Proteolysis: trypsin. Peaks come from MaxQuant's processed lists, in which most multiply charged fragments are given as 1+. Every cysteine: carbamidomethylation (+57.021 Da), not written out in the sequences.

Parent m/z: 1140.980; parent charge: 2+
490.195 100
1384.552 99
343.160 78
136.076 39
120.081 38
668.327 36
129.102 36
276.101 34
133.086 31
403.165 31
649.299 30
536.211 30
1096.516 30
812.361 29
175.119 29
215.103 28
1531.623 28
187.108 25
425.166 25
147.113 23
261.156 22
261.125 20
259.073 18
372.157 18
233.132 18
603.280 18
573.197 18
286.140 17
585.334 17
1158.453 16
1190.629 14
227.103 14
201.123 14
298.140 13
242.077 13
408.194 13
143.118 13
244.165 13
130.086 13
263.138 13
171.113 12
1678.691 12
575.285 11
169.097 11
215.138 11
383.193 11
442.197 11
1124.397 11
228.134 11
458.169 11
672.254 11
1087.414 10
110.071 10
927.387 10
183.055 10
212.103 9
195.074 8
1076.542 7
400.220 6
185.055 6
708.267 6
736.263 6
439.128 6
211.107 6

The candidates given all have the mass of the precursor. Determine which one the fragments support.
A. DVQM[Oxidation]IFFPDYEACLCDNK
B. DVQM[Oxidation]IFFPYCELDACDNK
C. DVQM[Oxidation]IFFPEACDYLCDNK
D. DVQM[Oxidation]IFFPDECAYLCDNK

C, namely DVQM[Oxidation]IFFPEACDYLCDNK. In terms of matched b and y ions, the counts are 11 for A, 10 for B, 15 for C and 12 for D.

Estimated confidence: 99%
Fragment ions: y1 at 147.11, y2 at 261.16, y4 at 536.21, y5 at 649.30, y6 at 812.36, y7 at 927.39, y8 at 1087.41, y9 at 1158.45, y11 at 1384.55, y12 at 1531.62, y13 at 1678.69, b2 at 215.10, b3 at 343.16, b4 at 490.20, b5 at 603.28, y1-H2O at 129.10, y1-NH3 at 130.09, a2 at 187.11, a5 at 575.29, internal PE at 227.10, internal VQ at 228.13, internal M[Oxidation]I-CO at 233.13, internal M[Oxidation]I at 261.13, internal QM[Oxidation] at 276.10, internal PEA at 298.14, internal M[Oxidation]IF at 408.19, internal CDY at 439.13, internal PEAC at 458.17, internal PEACD at 573.20, internal PEACDY at 736.26, immonium F at 120.08, immonium Y at 136.08